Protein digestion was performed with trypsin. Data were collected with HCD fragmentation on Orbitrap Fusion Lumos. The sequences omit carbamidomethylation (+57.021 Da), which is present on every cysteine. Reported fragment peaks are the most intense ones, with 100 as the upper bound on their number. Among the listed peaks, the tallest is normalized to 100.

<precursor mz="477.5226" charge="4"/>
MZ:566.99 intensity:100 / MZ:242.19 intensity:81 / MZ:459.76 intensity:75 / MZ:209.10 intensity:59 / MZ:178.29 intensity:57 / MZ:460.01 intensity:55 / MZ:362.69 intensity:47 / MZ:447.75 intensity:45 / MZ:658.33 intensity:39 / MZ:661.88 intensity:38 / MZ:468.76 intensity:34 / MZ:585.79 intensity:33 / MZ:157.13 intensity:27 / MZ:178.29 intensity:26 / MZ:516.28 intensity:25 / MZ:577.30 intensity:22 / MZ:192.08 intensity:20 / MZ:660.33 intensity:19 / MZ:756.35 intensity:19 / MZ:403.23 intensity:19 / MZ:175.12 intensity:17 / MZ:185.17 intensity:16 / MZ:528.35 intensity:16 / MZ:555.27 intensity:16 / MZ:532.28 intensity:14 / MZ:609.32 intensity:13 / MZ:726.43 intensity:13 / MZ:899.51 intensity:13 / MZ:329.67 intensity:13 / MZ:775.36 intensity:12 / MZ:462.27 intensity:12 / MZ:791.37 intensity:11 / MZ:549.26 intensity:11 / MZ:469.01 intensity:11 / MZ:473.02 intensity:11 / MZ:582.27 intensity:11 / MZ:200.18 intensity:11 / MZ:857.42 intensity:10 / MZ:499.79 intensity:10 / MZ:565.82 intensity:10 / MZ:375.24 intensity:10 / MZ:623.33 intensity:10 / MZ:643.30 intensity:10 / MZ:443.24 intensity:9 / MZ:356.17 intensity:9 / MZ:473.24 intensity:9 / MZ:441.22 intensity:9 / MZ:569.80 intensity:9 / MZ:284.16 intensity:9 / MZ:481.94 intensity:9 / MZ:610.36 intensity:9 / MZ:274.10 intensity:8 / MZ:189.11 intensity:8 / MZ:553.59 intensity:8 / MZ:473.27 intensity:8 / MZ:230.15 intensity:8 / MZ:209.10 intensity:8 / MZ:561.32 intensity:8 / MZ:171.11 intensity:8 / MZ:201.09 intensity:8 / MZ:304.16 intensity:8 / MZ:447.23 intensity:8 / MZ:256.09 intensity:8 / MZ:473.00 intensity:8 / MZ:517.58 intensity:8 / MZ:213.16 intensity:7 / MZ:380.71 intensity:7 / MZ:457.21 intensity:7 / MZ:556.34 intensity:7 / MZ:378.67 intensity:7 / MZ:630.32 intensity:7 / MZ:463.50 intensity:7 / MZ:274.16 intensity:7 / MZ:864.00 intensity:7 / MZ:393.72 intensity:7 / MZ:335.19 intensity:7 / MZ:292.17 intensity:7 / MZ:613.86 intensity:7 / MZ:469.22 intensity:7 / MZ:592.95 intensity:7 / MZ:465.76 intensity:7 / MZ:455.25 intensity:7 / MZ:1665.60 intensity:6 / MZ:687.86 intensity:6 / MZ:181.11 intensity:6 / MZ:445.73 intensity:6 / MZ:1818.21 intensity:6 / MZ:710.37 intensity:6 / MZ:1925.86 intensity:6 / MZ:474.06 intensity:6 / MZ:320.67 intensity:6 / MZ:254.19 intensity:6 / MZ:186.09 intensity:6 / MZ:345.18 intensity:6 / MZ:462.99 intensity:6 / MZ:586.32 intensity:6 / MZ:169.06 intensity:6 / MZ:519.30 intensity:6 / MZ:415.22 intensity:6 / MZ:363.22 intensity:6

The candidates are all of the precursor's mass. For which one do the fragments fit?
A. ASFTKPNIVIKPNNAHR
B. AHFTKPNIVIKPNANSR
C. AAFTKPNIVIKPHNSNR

B, sequence AHFTKPNIVIKPNANSR.

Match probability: 99%
Marked peaks: 175.12 = y1, 181.11 = a2, 209.10 = b2, 329.67 = y6^2, 356.17 = b3, 393.72 = y7^2, 447.23 = y4, 455.25 = b8^2, 459.76 = y16^4, 460.01 = y16^4+i, 473.02 = prec-H2O^4, 473.27 = prec-NH3^4, 499.79 = y9^2, 556.34 = y10^2, 561.32 = b10^2, 566.99 = y15^3, 658.33 = y6, 661.88 = y12^2, 899.51 = y8